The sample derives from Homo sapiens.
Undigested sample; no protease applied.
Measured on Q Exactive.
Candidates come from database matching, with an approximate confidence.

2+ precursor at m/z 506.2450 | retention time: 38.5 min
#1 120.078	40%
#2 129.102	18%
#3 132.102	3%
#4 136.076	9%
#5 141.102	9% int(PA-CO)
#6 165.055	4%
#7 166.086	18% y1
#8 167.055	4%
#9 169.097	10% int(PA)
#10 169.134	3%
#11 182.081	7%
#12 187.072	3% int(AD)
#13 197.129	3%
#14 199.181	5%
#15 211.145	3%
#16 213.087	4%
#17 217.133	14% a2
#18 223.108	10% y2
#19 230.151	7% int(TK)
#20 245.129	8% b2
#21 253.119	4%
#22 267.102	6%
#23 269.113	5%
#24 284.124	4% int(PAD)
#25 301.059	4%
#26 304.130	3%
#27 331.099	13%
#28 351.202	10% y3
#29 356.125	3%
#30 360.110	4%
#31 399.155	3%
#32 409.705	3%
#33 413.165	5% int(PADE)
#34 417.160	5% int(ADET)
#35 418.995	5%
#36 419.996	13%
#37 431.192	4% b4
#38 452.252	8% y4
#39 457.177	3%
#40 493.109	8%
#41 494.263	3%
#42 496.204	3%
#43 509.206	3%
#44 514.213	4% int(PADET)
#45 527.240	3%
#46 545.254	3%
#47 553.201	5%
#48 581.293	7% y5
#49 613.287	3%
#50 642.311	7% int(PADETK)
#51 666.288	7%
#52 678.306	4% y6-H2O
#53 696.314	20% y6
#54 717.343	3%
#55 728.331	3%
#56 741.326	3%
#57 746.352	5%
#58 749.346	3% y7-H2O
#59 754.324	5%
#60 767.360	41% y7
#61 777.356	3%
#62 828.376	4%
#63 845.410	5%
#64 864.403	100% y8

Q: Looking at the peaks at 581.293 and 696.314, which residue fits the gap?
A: That is a gap of 115.021, so it matches aspartate (D) (residue mass 115.027).

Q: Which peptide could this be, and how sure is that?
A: FPADETKGF (99%)

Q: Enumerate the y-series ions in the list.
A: y1, y2, y3, y4, y5, y6, y7 and y8.